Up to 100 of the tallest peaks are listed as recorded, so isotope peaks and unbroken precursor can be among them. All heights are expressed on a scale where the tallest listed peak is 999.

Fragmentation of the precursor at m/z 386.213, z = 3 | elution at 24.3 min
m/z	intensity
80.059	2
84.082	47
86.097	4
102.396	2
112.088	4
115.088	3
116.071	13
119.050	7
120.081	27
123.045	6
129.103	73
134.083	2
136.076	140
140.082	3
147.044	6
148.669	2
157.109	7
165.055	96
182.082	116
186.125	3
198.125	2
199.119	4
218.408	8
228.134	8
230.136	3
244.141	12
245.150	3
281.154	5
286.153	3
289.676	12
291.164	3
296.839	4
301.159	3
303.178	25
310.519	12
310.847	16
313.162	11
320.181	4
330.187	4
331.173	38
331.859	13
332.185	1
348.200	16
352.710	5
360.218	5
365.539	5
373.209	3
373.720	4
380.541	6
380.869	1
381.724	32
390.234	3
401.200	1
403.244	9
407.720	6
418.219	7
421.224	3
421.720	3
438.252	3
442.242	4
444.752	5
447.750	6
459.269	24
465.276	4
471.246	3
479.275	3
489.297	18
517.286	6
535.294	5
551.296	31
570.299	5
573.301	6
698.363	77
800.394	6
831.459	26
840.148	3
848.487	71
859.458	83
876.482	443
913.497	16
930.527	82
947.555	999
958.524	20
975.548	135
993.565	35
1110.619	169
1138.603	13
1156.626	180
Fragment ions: imm(K-NH3) = 84.082; imm(R-NH3) = 112.088; imm(F) = 120.081; imm(Y) = 136.076; y1 = 182.082; b4^2 = 230.136; b2 = 244.141; y2 = 281.154; a3 = 303.178; b3-H2O = 313.162; b3 = 331.173; b6-NH3^2 = 373.209; p-NH3^3 = 380.541; b6^2 = 381.724; internal-FRN = 418.219; b4-NH3 = 442.242; b4 = 459.269; b8-H2O^2 = 479.275; internal-FRNV = 517.286; y4 = 551.296; y5 = 698.363; a7 = 848.487; b7-NH3 = 859.458; b7 = 876.482; y7 = 913.497; a8 = 947.555; b8-NH3 = 958.524; b8 = 975.548; p = 1156.626
Likeliest peptide: RSSKFRNVY
Posterior probability: 0.99
PTMs: none | Chemical formula: C51H81N17O14 | Theoretical neutral mass: 1155.6149 Da | Share of listed intensity explained: 77% | Bonds covered: 7 of 8 | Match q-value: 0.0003 | Species: Homo sapiens | Observed mass: 1155.617 Da | Stretches of unproven order: R1-S2

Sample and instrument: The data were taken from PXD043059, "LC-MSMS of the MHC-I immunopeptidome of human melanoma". The sample analysed here came from Homo sapiens. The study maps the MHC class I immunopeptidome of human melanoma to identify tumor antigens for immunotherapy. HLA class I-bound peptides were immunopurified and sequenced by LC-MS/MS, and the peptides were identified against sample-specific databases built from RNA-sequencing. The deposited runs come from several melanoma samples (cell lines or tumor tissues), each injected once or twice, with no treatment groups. Conditions of this sample: extract: MHC class I immunoprecipitated peptides. There was no protease digestion in this experiment. Instrument = orbitrap.